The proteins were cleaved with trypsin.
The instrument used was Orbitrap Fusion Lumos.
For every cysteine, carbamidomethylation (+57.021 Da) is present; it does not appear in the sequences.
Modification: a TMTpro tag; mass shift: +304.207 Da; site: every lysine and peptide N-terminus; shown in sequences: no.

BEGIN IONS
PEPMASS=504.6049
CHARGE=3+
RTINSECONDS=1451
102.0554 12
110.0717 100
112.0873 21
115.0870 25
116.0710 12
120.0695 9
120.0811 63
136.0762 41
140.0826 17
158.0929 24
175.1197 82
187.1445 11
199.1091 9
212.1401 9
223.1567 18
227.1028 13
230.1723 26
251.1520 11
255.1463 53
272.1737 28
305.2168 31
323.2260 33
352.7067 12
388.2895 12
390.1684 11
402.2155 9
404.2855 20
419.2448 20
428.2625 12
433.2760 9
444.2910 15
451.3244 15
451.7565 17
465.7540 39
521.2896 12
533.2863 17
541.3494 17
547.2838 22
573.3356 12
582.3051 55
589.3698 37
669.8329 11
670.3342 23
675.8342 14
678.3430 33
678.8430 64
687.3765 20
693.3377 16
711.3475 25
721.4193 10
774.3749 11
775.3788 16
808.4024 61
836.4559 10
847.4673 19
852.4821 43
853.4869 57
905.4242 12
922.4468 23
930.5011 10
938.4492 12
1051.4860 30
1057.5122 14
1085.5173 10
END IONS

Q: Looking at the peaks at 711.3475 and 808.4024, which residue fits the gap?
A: Here the gap is 97.0549, a match for proline (P) with its residue mass of 97.0528.

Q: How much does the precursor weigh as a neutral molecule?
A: With 1.00728 as the proton mass, (m/z − 1.00728) × 3 = 1510.793 Da.

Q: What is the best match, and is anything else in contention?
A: RENPEYFPR
Reliability: 0.99

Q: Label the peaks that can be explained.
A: {"102.0554": "imm(E)", "112.0873": "imm(R-NH3)", "120.0811": "imm(F)", "136.0762": "imm(Y)", "158.0929": "y1-NH3", "175.1197": "y1", "199.1091": "int. PE-CO", "227.1028": "int. PE", "255.1463": "y2-NH3", "272.1737": "y2", "305.2168": "intact tag", "352.7067": "b3++", "390.1684": "int. PEY", "402.2155": "y3-NH3", "419.2448": "y3", "465.7540": "b5++", "547.2838": "b6++", "573.3356": "b2-NH3", "582.3051": "y4", "687.3765": "b3-NH3", "693.3377": "y5-H2O", "711.3475": "y5", "808.4024": "y6", "905.4242": "y7-NH3", "922.4468": "y7", "930.5011": "b5", "1051.4860": "y8"}

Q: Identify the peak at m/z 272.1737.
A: Identity of m/z 272.1737: y2 - the last 2 residues (PR), charge 1+.

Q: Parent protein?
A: Mitochondrial dynamics protein MID51 (Mief1, Q8BGV8), residues 235 to 243.